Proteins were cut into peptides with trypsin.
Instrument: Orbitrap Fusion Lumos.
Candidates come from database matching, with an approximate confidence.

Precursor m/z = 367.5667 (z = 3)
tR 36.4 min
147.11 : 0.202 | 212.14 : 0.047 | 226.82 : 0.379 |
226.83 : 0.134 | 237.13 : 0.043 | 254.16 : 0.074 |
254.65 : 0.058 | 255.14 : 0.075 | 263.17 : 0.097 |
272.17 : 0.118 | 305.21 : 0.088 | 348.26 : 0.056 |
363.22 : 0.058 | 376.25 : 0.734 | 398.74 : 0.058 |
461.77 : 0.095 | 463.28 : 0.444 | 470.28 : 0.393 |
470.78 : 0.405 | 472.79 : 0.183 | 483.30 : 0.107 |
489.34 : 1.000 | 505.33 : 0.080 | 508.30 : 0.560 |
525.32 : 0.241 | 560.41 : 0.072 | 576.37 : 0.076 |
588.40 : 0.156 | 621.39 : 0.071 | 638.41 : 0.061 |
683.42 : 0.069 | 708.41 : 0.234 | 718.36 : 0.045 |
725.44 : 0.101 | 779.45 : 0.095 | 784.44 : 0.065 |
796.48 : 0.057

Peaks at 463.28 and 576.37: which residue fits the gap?
Between the peaks lies a gap of 113.09, matching leucine or isoleucine (L/I), for which the residue mass is 113.08.

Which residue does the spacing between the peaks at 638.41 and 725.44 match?
The distance between the peaks is 87.03, which fits the residue mass of serine (S), 87.03.

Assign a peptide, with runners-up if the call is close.
[+304.2071]-ASLPRPR (98%)

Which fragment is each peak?
y2-H2O (254.16), y4-NH3(2+) (254.65), y2-NH3 (255.14), y4(2+) (263.17), y2 (272.17), intact tag (305.21), a1 (348.26), y6(2+) (363.22), b1 (376.25), b2 (463.28), y4-NH3 (508.30), y4 (525.32), b3 (576.37), y5-NH3 (621.39), y5 (638.41), y6-NH3 (708.41), y6 (725.44)

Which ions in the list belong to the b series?
b1, b2 and b3.

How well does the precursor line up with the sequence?
-0.4 ppm, based on a calculated m/z of 367.5668.

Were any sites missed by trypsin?
Missed cleavages: none.

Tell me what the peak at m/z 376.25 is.
The ion observed at m/z 376.25 is b1. It represents the first residue (A), charge 1+.